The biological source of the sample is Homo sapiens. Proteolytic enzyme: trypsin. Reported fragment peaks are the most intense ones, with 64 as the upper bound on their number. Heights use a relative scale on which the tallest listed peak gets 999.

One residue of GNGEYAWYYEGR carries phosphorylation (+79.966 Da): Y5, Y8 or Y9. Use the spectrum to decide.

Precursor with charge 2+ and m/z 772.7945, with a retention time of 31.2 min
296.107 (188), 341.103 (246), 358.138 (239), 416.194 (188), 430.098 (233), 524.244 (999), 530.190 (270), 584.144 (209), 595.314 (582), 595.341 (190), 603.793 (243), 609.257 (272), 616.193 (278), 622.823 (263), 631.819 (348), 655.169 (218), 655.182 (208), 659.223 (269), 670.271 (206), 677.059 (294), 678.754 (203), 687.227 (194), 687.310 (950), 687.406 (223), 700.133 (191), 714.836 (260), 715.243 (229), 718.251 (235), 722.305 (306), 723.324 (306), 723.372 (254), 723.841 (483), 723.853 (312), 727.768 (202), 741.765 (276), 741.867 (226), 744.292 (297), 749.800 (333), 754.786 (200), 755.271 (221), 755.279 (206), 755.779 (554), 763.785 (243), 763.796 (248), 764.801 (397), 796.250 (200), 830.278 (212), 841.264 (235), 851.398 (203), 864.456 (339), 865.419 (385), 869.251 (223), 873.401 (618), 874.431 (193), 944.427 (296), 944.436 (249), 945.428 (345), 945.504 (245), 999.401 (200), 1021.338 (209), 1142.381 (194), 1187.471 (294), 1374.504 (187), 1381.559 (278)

Checked against y5 at 687.310, y6 at 873.401 and y7 at 944.427: Y5 fits, no fit for Y8. Putting the modification on Y5 matches y4 at 524.244, y5 at 687.310 and y6 at 873.401; putting it on Y9 does not. GNGEY[+79.9663]AWYYEGR, modified at Y5.

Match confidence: high, 99%
Peak identities:
m/z 341.103: b4-NH3
m/z 358.138: b4
m/z 524.244: y4
m/z 584.144: b5-NH3
m/z 655.182: b6-NH3
m/z 670.271: y5-NH3
m/z 678.754: y10-NH3++
m/z 687.310: y5
m/z 744.292: y11++
m/z 763.785: p-H2O++
m/z 841.264: b7-NH3
m/z 873.401: y6
m/z 944.427: y7
m/z 945.428: y7 iso1
m/z 1021.338: b8
m/z 1187.471: y8